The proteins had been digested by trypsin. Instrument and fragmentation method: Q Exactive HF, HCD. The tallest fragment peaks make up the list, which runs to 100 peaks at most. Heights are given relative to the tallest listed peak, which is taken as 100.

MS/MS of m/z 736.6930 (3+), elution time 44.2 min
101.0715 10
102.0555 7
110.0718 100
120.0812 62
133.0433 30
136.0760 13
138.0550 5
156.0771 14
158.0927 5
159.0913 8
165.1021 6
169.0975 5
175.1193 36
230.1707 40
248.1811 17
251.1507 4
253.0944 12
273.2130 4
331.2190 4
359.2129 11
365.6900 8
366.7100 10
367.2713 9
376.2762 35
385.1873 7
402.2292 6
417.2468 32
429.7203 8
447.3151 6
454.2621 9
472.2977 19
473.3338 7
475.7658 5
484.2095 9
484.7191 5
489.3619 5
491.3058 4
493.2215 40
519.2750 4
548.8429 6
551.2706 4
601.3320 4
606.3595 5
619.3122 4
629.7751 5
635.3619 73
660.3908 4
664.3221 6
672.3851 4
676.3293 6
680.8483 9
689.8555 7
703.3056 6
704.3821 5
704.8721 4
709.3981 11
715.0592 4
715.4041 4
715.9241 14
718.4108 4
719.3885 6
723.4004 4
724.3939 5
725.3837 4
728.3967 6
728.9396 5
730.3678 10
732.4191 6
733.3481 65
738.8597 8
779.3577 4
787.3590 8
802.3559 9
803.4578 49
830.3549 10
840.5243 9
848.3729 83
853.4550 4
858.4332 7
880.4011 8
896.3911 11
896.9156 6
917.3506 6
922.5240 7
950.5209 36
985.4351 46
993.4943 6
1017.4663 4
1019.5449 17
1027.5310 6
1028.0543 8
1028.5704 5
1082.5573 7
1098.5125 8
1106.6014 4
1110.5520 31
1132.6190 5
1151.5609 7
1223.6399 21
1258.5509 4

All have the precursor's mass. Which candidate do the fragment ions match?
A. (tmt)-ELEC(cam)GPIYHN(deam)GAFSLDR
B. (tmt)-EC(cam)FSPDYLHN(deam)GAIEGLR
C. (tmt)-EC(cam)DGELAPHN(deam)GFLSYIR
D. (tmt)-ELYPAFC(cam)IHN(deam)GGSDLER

Candidate D, (tmt)-ELYPAFC(cam)IHN(deam)GGSDLER. The matched b and y ions number 6 for A, 4 for B, 4 for C and 23 for D.

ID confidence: secure
What each peak is:
102.0555 imm(E)
110.0718 imm(H)
120.0812 imm(F)
133.0433 imm(C(cam))
136.0760 imm(Y)
158.0927 y1-NH3
169.0975 int PA
175.1193 y1
230.1707 cleaved tag
251.1507 int IH
253.0944 int HN(deam)
331.2190 a1
359.2129 b1
417.2468 y3
472.2977 b2
484.2095 y9-H2O 2+
493.2215 y9 2+
619.3122 y5
629.7751 y11 2+
635.3619 b3
676.3293 y6
680.8483 b9 2+
703.3056 y12 2+
732.4191 b4
733.3481 y7
787.3590 y14 2+
803.4578 b5
830.3549 y8-H2O
848.3729 y8
922.5240 a6
950.5209 b6
985.4351 y9
1017.4663 b16 2+
1082.5573 a7
1098.5125 y10
1110.5520 b7
1223.6399 b8
1258.5509 y11